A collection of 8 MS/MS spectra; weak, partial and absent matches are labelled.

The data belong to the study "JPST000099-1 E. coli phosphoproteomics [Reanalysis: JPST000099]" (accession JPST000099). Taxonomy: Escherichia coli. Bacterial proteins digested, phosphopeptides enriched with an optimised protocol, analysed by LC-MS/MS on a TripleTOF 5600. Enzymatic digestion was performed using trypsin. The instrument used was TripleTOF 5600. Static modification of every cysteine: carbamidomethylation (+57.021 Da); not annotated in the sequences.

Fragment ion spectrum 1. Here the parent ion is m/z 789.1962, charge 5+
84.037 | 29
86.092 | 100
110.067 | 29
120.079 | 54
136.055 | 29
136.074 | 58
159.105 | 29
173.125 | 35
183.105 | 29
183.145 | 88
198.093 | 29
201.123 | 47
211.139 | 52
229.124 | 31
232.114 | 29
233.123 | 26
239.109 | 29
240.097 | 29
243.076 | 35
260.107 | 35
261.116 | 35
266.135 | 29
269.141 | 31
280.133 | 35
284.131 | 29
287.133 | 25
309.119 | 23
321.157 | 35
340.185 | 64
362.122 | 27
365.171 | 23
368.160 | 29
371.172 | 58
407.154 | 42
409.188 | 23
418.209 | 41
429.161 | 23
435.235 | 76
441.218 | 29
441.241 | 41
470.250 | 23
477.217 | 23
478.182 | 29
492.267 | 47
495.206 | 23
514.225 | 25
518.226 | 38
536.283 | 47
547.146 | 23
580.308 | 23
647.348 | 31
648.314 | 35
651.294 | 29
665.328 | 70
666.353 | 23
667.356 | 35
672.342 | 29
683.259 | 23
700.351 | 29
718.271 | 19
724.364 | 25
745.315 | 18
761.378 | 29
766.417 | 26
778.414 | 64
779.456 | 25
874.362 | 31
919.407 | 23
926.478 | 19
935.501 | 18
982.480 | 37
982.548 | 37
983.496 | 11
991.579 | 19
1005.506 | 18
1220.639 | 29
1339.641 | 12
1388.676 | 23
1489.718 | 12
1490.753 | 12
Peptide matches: {"VCPIETPEGPNIGLINSLSVYAQTNEYGFLETPYR": 0.60}
Peak annotations:
435.24: y3
536.28: y4
665.33: y5
778.41: y6
982.48: y8
1489.72: y12
260.11: b2
470.25: b4
321.16: y2-NH3
418.21: y3-NH3
761.38: y6-NH3
232.11: a2
340.19: internal PIE
368.16: internal YGF
120.08: F immonium
136.07: Y immonium

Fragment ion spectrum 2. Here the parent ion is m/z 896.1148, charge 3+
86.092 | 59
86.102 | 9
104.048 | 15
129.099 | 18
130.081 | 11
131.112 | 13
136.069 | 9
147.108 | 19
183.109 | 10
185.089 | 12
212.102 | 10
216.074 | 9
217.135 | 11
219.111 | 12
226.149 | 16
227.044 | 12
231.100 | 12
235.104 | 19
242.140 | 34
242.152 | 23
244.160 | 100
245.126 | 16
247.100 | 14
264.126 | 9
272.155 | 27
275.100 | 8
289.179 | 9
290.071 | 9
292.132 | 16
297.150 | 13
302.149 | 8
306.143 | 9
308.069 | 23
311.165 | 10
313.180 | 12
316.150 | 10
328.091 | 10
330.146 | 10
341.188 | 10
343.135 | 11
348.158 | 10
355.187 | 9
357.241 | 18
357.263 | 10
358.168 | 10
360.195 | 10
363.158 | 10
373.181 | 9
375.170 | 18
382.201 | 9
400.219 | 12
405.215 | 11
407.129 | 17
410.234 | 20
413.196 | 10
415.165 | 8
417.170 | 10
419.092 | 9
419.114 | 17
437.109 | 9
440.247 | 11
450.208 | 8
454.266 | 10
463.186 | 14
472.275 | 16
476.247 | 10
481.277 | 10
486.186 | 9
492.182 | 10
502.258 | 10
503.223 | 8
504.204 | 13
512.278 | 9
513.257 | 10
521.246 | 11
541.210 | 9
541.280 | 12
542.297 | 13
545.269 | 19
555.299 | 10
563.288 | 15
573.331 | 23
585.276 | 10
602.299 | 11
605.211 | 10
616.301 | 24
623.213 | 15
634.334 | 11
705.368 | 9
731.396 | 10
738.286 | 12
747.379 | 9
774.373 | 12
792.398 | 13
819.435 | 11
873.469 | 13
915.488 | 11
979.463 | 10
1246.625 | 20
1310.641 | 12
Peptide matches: {"SALQYAASVAGLMITTECM(ox)VTDLPK": 0.90}
Peak annotations:
472.28: y4
573.33: y5
819.44: y7
979.46: y8
400.22: b4
563.29: b5
634.33: b6
705.37: b7
792.40: b8
454.27: y4-H2O
545.27: b5-H2O
616.30: b6-H2O
774.37: b8-H2O
873.47: b9-H2O
1246.63: b13-NH3

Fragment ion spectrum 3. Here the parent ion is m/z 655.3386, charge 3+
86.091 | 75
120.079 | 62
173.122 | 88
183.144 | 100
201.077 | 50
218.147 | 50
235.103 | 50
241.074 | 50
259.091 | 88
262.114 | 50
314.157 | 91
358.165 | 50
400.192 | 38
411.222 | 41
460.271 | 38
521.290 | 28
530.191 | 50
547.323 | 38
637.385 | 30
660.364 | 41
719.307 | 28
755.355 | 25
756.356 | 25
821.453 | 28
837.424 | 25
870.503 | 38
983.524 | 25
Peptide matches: {"SLNFLDFEQPIAELEAK": 0.90}
Peak annotations:
660.36: y6
870.50: y8
837.42: b7

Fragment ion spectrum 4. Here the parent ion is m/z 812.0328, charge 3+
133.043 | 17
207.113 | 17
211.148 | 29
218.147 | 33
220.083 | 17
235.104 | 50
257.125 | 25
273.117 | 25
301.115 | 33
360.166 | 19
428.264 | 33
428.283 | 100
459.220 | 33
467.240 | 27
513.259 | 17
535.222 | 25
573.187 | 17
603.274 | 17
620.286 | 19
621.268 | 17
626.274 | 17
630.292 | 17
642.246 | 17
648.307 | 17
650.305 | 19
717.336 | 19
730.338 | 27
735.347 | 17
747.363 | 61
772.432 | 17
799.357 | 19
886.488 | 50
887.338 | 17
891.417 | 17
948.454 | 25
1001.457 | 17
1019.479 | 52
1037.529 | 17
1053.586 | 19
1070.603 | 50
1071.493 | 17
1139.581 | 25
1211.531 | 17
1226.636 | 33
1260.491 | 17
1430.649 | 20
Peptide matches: {"YAGQDIVSNASCT(ph)TNCLAPLAK": 0.45, "YAGQDIVSNAS(ph)CTTNCLAPLAK": 0.25, "YAGQDIVSNASCTT(ph)NCLAPLAK": 0.15}
Peak annotations (first sequence):
218.15: y2
428.28: y4
772.43: y7
886.49: y8
235.10: b2
535.22: b5
648.31: b6
747.36: b7
948.45: b9
1019.48: b10
630.29: b6-H2O
730.34: b7-NH3
1001.46: b10-H2O
207.11: a2
257.13: internal AGQ
273.12: internal SNA
301.12: internal GQD
133.04: C(cam) immonium

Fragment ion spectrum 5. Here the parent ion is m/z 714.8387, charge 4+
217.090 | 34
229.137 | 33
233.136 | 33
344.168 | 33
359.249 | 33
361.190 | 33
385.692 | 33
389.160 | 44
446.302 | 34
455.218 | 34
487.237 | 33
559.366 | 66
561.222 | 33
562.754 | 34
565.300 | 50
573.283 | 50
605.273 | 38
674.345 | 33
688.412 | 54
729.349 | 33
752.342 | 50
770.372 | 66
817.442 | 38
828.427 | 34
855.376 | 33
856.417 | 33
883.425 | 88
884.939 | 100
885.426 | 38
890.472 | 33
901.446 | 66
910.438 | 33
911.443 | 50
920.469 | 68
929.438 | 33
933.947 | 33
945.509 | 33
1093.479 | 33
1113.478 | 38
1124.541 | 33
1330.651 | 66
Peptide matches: {"GGTPYGATTIAGGDGS(ph)RQPSQEELSIAR": 0.75, "GGTPYGATTIAGGDGSRQPS(ph)QEELSIAR": 0.10}
Peak annotations (first sequence):
359.25: y3
559.37: y5
688.41: y6
817.44: y7
945.51: y8
565.30: y10 2+
933.95: y17 2+
856.42: y16-H3PO4 2+
884.94: y17-H3PO4 2+
920.47: y18-H3PO4 2+
901.45: b10-H2O
855.38: b18-H2O 2+

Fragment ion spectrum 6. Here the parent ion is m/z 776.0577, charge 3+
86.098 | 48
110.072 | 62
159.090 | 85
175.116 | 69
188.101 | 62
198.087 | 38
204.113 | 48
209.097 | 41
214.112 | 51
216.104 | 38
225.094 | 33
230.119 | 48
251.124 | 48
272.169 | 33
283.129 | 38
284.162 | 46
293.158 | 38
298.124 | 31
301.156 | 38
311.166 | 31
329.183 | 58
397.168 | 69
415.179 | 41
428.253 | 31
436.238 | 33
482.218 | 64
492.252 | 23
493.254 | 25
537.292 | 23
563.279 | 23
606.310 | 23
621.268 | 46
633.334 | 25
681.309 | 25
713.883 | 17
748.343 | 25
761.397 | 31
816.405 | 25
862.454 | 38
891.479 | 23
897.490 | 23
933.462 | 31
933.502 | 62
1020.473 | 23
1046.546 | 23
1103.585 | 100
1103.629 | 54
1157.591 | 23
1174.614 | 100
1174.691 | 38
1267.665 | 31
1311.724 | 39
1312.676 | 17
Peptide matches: {"NTLWQVGTDHAGIATQMVVER": 0.90}
Peak annotations:
175.12: y1
633.33: y5
761.40: y6
862.45: y7
933.46: y8
1046.55: y9
1103.59: y10
1174.61: y11
329.18: b3
1157.59: y11-NH3
198.09: b2-H2O
311.17: b3-H2O
188.10: a2
86.10: L/I immonium
110.07: H immonium
159.09: W immonium

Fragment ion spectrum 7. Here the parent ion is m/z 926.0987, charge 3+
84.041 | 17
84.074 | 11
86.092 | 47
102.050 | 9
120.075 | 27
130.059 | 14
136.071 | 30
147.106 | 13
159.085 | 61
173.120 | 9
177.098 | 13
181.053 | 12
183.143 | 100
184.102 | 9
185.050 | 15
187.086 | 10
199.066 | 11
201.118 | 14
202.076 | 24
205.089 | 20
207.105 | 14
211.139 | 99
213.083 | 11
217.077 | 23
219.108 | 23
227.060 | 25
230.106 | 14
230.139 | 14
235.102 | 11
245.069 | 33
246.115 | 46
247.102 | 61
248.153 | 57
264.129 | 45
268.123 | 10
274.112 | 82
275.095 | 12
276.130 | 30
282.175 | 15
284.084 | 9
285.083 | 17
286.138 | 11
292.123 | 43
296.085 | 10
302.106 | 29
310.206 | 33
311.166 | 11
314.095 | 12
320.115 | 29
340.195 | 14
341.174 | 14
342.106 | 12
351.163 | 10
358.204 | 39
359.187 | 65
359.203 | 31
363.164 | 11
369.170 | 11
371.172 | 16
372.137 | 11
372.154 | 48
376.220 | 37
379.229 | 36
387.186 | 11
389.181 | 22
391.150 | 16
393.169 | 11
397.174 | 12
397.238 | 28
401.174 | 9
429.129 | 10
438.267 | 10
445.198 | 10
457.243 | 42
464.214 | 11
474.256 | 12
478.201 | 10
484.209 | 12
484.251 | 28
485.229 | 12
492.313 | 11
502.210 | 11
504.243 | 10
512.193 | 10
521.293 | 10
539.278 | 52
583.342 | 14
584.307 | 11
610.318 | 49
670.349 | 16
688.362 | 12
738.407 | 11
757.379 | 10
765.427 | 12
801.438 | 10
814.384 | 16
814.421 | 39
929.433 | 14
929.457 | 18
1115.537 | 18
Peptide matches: {"QYPIVSIEDGLDESDWDGFAYQTK": 0.90}
Peak annotations:
376.22: y3
539.28: y4
610.32: y5
757.38: y6
814.42: y7
929.43: y8
1115.54: y9
389.18: b3
688.36: b6
801.44: b7
358.20: y3-H2O
359.19: y3-NH3
371.17: b3-H2O
372.15: b3-NH3
484.25: b4-H2O
584.31: b5-NH3
670.35: b6-H2O
264.13: a2
286.14: internal DGL
363.16: internal AYQ
464.21: internal AYQT

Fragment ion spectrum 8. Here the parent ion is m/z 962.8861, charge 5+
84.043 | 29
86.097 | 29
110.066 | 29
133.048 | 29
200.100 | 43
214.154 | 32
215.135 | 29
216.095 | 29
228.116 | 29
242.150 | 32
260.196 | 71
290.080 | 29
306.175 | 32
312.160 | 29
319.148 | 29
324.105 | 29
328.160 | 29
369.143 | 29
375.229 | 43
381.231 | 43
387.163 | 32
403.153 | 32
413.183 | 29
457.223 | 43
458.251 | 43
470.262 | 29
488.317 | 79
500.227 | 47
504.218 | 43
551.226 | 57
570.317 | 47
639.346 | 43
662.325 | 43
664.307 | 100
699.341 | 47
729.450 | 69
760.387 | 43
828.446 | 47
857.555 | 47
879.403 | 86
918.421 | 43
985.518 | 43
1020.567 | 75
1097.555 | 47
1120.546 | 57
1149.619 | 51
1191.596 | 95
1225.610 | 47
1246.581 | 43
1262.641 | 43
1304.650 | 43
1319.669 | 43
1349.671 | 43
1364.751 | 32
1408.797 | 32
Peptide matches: {"YCVQLSQIQAQISALEEQLQQIRAETECQNTEYQQLLDIK": 0.90}
Peak annotations:
260.20: y2
375.23: y3
488.32: y4
729.45: y6
1020.57: y8
1149.62: y9
1304.65: y21 2+
324.11: b2
551.23: b4
664.31: b5
879.40: b7
1120.55: b9
1191.60: b10
328.16: internal QAQ
470.26: internal QLLD
86.10: L/I immonium